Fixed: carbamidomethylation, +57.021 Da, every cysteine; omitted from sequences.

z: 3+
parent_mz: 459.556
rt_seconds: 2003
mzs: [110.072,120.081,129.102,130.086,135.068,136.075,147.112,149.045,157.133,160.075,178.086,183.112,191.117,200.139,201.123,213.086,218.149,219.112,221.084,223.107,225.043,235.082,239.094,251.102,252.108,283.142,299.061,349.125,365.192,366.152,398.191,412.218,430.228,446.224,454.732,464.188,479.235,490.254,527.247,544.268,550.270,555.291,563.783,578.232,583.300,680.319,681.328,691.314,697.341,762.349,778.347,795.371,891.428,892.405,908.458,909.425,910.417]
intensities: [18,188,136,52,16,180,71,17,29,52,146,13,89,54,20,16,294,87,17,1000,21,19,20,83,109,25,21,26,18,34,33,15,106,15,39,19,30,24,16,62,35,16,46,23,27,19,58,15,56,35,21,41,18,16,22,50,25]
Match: SYFAINHNPDAK
Reliability: 0.99
Mods: none
Formula: C62H89N17O19
Neutral mass: 1375.646 Da
Annotation: 110.072 Imm-H; 120.081 Imm-F; 129.102 y1-18; 130.086 y1-17; 136.075 Imm-Y; 147.112 y1; 191.117 int(FA-28); 200.139 y2-18; 201.123 y2-17; 213.086 int(PD); 218.149 y2; 219.112 int(FA); 223.107 a2; 251.102 b2; 252.108 int(NH); 365.192 int(INH); 366.152 int(NHN); 398.191 y7^2+; 412.218 y4-18; 430.228 y4; 454.732 y8^2+; 464.188 int(HNPD); 479.235 int(INHN); 490.254 y9^2+; 527.247 y5-17; 544.268 y5; 563.783 y10^2+; 681.328 y6; 778.347 y7-17; 795.371 y7; 891.428 y8-17; 908.458 y8

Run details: The sample derives from Homo sapiens. The proteins underwent trypsin digestion. Peptides were fragmented with HCD.